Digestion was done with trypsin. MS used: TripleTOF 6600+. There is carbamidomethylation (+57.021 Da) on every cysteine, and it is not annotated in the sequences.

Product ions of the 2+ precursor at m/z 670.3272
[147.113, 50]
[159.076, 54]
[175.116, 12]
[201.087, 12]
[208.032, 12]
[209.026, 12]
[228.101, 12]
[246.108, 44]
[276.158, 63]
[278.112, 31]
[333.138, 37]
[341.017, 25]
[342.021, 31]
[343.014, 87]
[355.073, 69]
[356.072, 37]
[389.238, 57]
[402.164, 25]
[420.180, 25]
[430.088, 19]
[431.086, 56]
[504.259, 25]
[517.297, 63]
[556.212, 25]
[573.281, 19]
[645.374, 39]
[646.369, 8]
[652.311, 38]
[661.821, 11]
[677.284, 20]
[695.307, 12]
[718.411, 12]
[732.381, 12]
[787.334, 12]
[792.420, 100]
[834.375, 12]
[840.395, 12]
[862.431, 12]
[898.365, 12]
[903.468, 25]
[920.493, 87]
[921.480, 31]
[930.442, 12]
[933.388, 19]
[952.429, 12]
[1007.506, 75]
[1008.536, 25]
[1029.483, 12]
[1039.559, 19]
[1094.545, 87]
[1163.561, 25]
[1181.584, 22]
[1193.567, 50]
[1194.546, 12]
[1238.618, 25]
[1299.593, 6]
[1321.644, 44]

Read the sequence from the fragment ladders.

The precursor has m/z 670.3272 and charge 2+, which gives a neutral mass of 1338.640 Da.

y-ion ladder, read starting at the C-terminus, from H2O plus a proton (19.018):
y1 147.113: +128.095 = K
y2 276.158: +129.045 = E
y3 389.238: +113.080 = L/I
y4 517.297: +128.059 = Q
y6 792.420: +275.123 = tentatively F + Q, or K + M(+15.99), order unknown
y7 920.493: +128.073 = Q
y8 1007.506: +87.013 = S
y9 1094.545: +87.039 = S
y10 1181.584: +87.039 = S
y11 1238.618: +57.034 = G
The gap from the last y ion to the whole peptide (MH+) is 101.03, which corresponds to T

Reading from the N-terminal end, the b series starts at a proton (1.007):
b2 159.076: +158.069 = tentatively A + S, or G + T, order unknown
b3 246.108: +87.032 = S
b4 333.138: +87.030 = S
b5 420.180: +87.042 = S
b7 695.307: +275.127 = tentatively F + Q, or K + M(+15.99), order unknown

Given the precursor mass, the b ion at 695.307 and the y ion at 792.420 break bonds that are 147.07 apart: F
Given the precursor mass, the b ion at 695.307 and the y ion at 517.297 break bonds that are 128.05 apart: Q

Calculated mass 1338.642 Da; matched peptide TGSSSQFQQLEK. These steps cannot tell L from I.

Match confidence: confident
Assignments:
147.113,y1
159.076,b2
228.101,b3-H2O
246.108,b3
276.158,y2
333.138,b4
389.238,y3
402.164,b5-H2O
420.180,b5
504.259,y8^2
517.297,y4
661.821,parent-NH3^2
677.284,b7-H2O
695.307,b7
792.420,y6
903.468,y7-NH3
920.493,y7
933.388,b9-H2O
1007.506,y8
1094.545,y9
1163.561,y10-H2O
1181.584,y10
1238.618,y11